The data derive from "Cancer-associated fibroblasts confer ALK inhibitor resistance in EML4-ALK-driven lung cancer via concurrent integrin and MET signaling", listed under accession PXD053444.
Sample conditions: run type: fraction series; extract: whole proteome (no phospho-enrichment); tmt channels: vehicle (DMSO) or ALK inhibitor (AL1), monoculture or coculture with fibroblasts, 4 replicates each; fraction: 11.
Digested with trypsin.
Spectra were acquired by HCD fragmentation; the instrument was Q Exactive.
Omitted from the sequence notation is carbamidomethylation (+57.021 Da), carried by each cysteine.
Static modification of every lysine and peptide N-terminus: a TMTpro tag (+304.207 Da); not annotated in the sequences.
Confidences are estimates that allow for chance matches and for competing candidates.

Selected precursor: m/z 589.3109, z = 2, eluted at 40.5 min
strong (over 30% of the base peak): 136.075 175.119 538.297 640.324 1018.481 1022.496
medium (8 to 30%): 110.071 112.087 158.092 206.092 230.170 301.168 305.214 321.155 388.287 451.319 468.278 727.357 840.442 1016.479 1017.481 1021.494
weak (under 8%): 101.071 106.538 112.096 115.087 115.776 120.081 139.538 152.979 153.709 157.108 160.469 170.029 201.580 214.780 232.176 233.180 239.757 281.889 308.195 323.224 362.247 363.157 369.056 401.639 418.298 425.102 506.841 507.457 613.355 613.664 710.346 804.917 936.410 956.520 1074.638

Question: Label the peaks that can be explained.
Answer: y1+ +R 175.12, y4+ +SLY 538.30, y6+ +GD 710.35, b1+ +Y 468.28, b3+ +GD 640.32, b4+ +S 727.36, b5+ +L 840.44, y1-H2O+ 157.11, y1-NH3+ 158.09, y2-NH3+ 321.16, imm R-NH3 112.09, imm Y 136.08, whole tag 305.21

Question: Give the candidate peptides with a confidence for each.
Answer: YGDSLYR - 0.95

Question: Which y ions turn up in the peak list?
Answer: y1, y4 and y6.